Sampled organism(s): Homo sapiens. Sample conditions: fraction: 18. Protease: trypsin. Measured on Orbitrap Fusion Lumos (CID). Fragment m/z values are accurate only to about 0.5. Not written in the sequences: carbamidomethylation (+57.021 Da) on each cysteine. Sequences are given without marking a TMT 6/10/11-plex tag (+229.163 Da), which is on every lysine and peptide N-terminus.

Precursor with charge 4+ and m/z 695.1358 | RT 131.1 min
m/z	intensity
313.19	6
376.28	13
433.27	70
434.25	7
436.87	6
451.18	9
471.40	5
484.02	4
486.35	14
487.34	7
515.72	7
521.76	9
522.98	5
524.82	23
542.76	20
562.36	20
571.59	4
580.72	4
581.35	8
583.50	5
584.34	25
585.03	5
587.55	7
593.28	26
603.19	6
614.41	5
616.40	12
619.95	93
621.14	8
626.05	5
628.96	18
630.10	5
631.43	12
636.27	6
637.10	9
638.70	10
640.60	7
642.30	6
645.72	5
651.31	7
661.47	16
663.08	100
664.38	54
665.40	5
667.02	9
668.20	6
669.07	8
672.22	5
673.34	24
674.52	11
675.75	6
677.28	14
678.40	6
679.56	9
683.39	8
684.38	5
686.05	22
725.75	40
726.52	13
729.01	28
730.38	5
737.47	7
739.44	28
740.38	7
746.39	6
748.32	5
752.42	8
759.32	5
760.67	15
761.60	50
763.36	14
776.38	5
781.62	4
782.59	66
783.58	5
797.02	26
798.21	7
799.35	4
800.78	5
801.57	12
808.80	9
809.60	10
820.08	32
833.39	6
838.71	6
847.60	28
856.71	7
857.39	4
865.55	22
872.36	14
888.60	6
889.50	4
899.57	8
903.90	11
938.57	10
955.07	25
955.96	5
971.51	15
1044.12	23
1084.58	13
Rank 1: EEVDVAVITAAECLKEEGK (confidence 99%)
Molecular formula: C112[13C]12H208N25[15N]3O40S
Monoisotopic mass: 2776.5137 Da
Share of listed intensity explained: 44%
Backbone bonds with an ion: 13 of 18
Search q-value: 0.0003
Source protein: Zinc finger FYVE domain-containing protein 16 (ZFYVE16, Q7Z3T8)
Protein's organism: Homo sapiens
Neutral mass: 2776.514 Da
Interpreted peaks: y(1) = 376.28, y(2) = 433.27, y(2) M+1 = 434.25, y(5)++ = 524.82, y(3) = 562.36, b(9)-H2O++ = 584.34, b(9)++ = 593.28, b(10)-H2O++ = 619.95, b(10)++ = 628.96, y(7)++ = 661.47, b(11)++ = 664.38, y(4)-H2O = 673.34, y(4)-H2O M+1 = 674.52, b(12)++ = 729.01, y(9)++ = 761.60, y(10)++ = 797.02, b(13)++ = 808.80, y(11)++ = 847.60, b(14)++ = 865.55, b(6) = 872.36, y(12)++ = 903.90, b(7) = 971.51, b(15)++ = 1044.12, b(8) = 1084.58